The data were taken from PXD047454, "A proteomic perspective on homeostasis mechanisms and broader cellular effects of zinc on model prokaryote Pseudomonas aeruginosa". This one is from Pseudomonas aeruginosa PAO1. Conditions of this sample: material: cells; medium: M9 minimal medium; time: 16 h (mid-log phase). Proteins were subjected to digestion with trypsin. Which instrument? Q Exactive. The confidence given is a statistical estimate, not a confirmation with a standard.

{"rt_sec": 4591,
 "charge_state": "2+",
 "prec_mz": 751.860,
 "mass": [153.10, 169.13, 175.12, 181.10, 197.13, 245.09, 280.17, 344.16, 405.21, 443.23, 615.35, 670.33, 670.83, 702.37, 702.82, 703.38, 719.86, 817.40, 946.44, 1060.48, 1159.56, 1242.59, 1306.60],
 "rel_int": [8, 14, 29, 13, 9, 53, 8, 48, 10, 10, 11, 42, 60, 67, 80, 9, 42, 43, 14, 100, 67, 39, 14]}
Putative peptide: VPM(+15.99)VNEDSPITER
Probability: 99%
Formula: C62H103N17O24S; Explained intensity: 73%; Cleavages seen: 9 of 12; Protein's organism: Pseudomonas aeruginosa; Observed mass: 1501.705 Da; Order not fixed by the main ion series: V1-P2, P9-I10, T11-E12
Interpreted peaks: 1060.48 y9, 1159.56 y10, 702.37 y6, 245.09 internal-PM(+15.99), 344.16 b3, 817.40 y7, 719.86 p-CH4SO 2+, 1242.59 y11-CH4SO, 175.12 y1, 1306.60 y11, 946.44 y8, 169.13 a2, 615.35 y5, 405.21 y3, 443.23 b4, 197.13 b2, 280.17 b3-CH4SO